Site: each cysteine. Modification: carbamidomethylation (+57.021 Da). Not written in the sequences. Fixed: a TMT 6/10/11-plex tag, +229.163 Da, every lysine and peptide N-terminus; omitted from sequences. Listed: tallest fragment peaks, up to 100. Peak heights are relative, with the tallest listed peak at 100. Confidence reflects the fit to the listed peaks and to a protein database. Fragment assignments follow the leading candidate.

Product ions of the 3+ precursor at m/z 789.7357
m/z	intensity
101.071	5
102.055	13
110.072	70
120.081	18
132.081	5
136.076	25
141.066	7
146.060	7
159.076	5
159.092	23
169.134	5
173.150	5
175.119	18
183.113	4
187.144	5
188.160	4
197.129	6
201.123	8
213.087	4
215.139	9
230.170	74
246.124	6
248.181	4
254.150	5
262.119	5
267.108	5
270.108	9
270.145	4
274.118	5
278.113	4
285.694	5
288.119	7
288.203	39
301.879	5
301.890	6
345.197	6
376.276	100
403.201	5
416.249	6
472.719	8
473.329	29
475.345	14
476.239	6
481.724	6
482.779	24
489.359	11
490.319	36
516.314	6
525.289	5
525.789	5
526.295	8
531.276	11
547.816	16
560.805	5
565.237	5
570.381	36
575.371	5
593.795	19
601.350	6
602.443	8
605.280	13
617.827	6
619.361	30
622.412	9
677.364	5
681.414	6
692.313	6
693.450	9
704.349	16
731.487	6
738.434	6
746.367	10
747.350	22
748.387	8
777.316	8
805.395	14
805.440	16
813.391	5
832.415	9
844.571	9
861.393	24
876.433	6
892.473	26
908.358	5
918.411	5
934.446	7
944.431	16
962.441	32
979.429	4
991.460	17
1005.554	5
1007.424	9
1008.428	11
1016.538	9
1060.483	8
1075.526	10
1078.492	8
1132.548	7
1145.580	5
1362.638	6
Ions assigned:
* 376.28 = y1
* 490.32 = y2
* 619.36 = y3
* 805.44 = y4
* 892.47 = y5
* 1005.55 = y6
* 416.25 = b1
* 531.28 = b2
* 747.35 = b4
* 861.39 = b5
* 962.44 = b6
* 1075.53 = b7
* 1132.55 = b8
* 1362.64 = b10
* 601.35 = y3-H2O
* 944.43 = b6-H2O
* 934.45 = a6
* 270.11 = int. GTE-H2O
* 288.12 = int. GTE
* 102.06 = imm(E)
* 159.09 = imm(W)
* 230.17 = intact tag
Proposed sequence: WN[Deamidated]TDNTLGTEISWENK
Reliability: 95%
Modifications: deamidation on N2
Chemical formula: C99[13C]8H161N23[15N]2O35
Calculated monoisotopic mass: 2366.1796 Da
Mass error: +2.4 ppm
Matched intensity: 39%
Bonds covered: 13 of 15
From protein: Non-selective voltage-gated ion channel VDAC3 (Vdac3, Q60931)
Protein positions: 75-90
Species: Mus musculus
Neutral mass: 2366.185 Da
Residues the ladder does not order: T3-D4, T9-E10

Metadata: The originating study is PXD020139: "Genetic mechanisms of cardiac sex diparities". Source organism: Mus musculus. The study examines sex differences in mouse heart proteomes across the genetically diverse Collaborative Cross founder strains, in four core genotypes mice separating hormonal from chromosomal effects, and in embryonic day 9.5 hearts. Adult hearts were quantified with TMT 10-plex sets mixing sexes and strains or genotypes; embryonic hearts were analysed label-free. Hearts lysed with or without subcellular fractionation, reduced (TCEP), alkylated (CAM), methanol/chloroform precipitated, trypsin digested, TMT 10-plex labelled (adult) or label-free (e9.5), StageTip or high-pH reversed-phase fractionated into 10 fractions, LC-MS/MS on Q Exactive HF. The sample: material: heart; mixed conditions: sexes and strains or genotypes in one TMT set; fraction: 3. The protease here was trypsin. Instrument used: Q Exactive HF. Fragmentation used: HCD.